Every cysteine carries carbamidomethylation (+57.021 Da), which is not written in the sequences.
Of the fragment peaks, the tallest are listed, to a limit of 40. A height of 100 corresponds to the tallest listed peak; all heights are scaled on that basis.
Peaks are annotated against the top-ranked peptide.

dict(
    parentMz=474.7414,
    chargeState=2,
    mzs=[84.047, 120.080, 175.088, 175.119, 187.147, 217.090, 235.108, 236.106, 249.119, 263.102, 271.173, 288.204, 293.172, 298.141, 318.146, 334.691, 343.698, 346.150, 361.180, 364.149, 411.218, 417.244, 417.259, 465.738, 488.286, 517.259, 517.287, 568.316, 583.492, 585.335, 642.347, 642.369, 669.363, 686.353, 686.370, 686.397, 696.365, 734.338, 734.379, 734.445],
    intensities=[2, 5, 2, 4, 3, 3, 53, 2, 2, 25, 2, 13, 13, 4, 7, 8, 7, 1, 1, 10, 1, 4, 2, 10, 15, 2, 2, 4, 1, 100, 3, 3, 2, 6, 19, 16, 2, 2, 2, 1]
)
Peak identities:
585.335  y5
235.108  a2
263.102  b2
686.370  y6
488.286  y4
293.172  y5^2
288.204  y2
364.149  b3
465.738  p-H2O^2
334.691  y6-H2O^2
343.698  y6^2
120.080  imm(F)
298.141  int. PAE
417.244  y3
175.119  y1
568.316  y5-NH3
271.173  y2-NH3
669.363  y6-NH3
Match: DFTPAELR, almost certain
Chemical formula: C42H65N11O14
Intensity explained: 82%
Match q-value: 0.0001
From protein: Membrane-associated progesterone receptor component 1 (PGRMC1, O00264)
Taxon: Homo sapiens

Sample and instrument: Sample from Homo sapiens. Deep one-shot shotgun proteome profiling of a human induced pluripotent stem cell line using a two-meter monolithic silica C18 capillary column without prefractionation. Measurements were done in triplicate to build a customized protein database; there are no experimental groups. For digestion, trypsin was used. Instrument used: TripleTOF 5600.